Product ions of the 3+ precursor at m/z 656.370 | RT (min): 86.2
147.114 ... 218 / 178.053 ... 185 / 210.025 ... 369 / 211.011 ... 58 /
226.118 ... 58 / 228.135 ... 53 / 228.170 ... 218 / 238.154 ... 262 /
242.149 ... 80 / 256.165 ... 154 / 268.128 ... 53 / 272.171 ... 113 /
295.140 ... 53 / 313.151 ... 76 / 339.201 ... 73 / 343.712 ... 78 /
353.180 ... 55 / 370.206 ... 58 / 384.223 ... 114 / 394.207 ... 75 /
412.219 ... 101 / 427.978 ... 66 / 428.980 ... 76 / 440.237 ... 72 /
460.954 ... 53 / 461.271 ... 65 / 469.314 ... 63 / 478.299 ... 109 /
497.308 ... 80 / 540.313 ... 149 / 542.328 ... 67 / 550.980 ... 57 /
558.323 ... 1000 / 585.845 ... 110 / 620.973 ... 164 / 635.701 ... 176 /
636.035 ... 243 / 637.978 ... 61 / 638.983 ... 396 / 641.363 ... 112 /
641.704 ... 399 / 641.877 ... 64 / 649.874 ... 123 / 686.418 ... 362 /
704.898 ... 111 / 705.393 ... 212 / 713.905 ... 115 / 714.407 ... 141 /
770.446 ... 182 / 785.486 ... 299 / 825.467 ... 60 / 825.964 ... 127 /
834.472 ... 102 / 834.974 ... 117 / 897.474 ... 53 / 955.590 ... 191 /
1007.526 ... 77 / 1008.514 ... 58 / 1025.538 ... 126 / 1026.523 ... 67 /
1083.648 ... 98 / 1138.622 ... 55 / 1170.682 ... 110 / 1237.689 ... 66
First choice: QVQLQQSGAELVKPGASVK
P(correct): 90%
Elemental formula: C85H147N25O28
Theoretical neutral mass: 1966.0847 Da
Explained intensity: 33%
Cleavages seen: 6 of 18
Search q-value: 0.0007
Precursor neutral mass: 1966.088 Da
Annotated peaks:
m/z 147.114: y1
m/z 226.118: PGA internal
m/z 228.135: b2
m/z 228.170: y2-H2O
m/z 313.151: PGAS internal
m/z 343.712: y7²⁺
m/z 370.206: QLQ internal
m/z 412.219: PGASV internal
m/z 461.271: y5
m/z 540.313: y6-H2O
m/z 558.323: y6
m/z 686.418: y7
m/z 705.393: b13²⁺
m/z 785.486: y8

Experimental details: Species in the dataset: Homo sapiens and Mus musculus. The digesting enzyme was trypsin. Note that the instrument was Q Exactive.